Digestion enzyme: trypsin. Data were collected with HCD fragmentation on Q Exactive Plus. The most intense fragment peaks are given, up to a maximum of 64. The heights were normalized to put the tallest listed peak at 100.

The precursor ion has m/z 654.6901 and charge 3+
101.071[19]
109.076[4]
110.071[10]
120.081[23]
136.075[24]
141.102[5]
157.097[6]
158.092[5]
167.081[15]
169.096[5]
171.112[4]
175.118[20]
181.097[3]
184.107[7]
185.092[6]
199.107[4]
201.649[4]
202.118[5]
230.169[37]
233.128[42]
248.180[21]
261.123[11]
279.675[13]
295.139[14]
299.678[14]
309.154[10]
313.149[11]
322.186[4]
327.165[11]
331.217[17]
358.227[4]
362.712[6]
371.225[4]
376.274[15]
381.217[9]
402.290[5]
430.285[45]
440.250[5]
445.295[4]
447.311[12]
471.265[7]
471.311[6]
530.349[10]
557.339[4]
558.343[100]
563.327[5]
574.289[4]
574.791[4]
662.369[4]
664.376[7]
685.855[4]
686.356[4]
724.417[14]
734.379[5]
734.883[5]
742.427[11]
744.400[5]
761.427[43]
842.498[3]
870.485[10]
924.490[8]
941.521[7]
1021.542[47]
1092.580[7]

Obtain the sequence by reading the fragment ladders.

The precursor has m/z 654.6901 and charge 3+, which gives a neutral mass of 1961.048 Da.

From a start of water plus a proton (19.018), the y ions read from the C-terminal end:
y1 175.118: +156.100 = R
y2 322.186: +147.068 = F
y4 563.327: +241.141 = a gap that could be L/I + Q
y5 664.376: +101.049 = T
y6 761.427: +97.051 = P
y7 924.490: +163.063 = Y
y8 1021.542: +97.052 = P
y9 1092.580: +71.038 = A
MH+ - last y ion: 869.48 = an unassigned stretch

b series, read from the N-terminus, beginning at a proton (1.007):
b1 331.217: +330.210 = T with the terminal +229.16
b2 430.285: +99.068 = V
b3 558.343: +128.058 = Q
b5 742.427: +184.084 = a gap that could be P + S
b6 870.485: +128.058 = Q
b7 941.521: +71.036 = A

So far the sequence reads [TMT6plex]-TVQ<184.084>QAPYPT<241.141>FR, with masses in place of the unread parts.

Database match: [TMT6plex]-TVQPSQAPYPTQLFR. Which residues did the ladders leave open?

184.084: PS, 184.085 by calculation
241.141: QL, 241.143 by calculation
Calculated mass 1961.057 Da; observed 1961.048 Da.

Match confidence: confident, 99%
Annotation: 558.343 [b3] | 1021.542 [y8] | 430.285 [b2] | 761.427 [y6] | 233.128 [int PY-CO] | 230.169 [tag ion] | 136.075 [immonium Y] | 120.081 [immonium F] | 175.118 [y1] | 101.071 [immonium Q] | 331.217 [b1] | 167.081 [int PS-H2O] | 295.139 [int QPS-H2O] | 724.417 [b5-H2O] | 261.123 [int PY] | 742.427 [b5] | 327.165 [int PTQ] | 313.149 [int QPS] | 870.485 [b6] | 530.349 [a3] | 309.154 [int PTQ-H2O] | 381.217 [y6^2] | 924.490 [y7] | 1092.580 [y9] | 941.521 [b7] | 664.376 [y5] | 157.097 [int PS-CO] | 185.092 [int PS] | 402.290 [a2] | 440.250 [int PTQL] | 169.096 [int AP] | 158.092 [y1-NH3] | 563.327 [y4] | 744.400 [y6-NH3] | 141.102 [int AP-CO] | 171.112 [int PT-CO] | 322.186 [y2] | 199.107 [int PT] | 181.097 [int PT-H2O]